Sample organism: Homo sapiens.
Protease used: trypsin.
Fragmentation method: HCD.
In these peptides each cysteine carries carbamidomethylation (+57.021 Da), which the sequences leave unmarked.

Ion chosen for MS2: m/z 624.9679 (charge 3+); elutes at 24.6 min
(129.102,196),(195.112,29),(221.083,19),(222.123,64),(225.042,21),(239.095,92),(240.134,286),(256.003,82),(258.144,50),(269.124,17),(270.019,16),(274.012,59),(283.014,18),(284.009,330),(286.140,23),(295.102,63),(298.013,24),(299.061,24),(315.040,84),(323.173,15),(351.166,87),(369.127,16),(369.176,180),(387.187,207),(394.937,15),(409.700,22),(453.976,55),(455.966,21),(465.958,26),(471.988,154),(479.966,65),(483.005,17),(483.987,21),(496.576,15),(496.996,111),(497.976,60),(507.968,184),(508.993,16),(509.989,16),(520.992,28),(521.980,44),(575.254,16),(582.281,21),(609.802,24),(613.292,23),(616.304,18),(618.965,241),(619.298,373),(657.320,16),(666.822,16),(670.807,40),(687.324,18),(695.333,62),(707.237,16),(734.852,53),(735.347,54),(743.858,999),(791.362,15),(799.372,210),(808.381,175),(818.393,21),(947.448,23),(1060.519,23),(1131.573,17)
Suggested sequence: EKEPGNSALEEREQEK
Confidence in the match: high, 99%
Modifications: none
Monoisotopic mass: 1871.8861 Da
Mass error: -2.3 ppm
Intensity explained: 61%
Cleavages seen: 11 of 15
Protein: Ninein (NIN, Q8N4C6)
Organism: Homo sapiens
Measured neutral mass: 1871.882 Da
Residues whose order the peaks leave open: E1-K2, E11-E13, E15-K16
What each peak is:
mz,ion
743.858,y13 2+
619.298,parent-NH3 3+
240.134,b2-H2O
618.965,parent-H2O 3+
799.372,b14 2+
387.187,b3
129.102,y1-H2O
369.176,b3-H2O
808.381,y14 2+
695.333,y12 2+
735.347,b13 2+
734.852,y13-H2O 2+
258.144,b2
609.802,y10 2+
947.448,y7
1060.519,y8
409.700,y6 2+
818.393,y6
269.124,internal-PGN
1131.573,y9
666.822,y11 2+